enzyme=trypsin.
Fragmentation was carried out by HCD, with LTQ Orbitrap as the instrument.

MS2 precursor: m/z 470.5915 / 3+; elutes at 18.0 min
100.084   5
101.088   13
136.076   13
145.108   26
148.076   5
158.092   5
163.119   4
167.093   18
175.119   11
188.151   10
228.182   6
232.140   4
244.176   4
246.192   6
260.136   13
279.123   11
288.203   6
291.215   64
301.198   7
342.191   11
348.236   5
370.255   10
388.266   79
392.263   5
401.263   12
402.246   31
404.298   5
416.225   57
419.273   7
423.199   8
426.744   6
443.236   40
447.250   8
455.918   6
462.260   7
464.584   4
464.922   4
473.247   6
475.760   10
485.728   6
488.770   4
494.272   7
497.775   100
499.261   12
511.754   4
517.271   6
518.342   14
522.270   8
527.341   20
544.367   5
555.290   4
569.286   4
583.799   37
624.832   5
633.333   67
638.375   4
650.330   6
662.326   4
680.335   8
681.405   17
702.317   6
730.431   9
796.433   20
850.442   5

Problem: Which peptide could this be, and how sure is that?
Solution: [+144.1021]-VGDTYE[+57.0215]RPK[+144.1021]
Confidence: probable

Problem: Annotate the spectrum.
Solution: Y immonium = 136.076 | cleaved tag = 145.108 | b1 = 244.176 | y1 = 291.215 | b2 = 301.198 | y2-H2O = 370.255 | y2 = 388.266 | b3 = 416.225 | y5²⁺ = 447.250 | precursor-H2O³⁺ = 464.584 | precursor-H2O³⁺ 13C = 464.922 | y6-H2O²⁺ = 488.770 | y6²⁺ = 497.775 | b4-H2O = 499.261 | b7²⁺ = 511.754 | b4 = 517.271 | y3-NH3 = 527.341 | y3 = 544.367 | y7²⁺ = 555.290 | y8²⁺ = 583.799 | b5-H2O = 662.326 | b5 = 680.335 | y4 = 730.431

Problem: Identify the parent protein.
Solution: Fibronectin (FN1, P02751), residues 108 to 116.

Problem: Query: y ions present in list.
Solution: y1, y2, y3, y4, y5, y6, y7 and y8.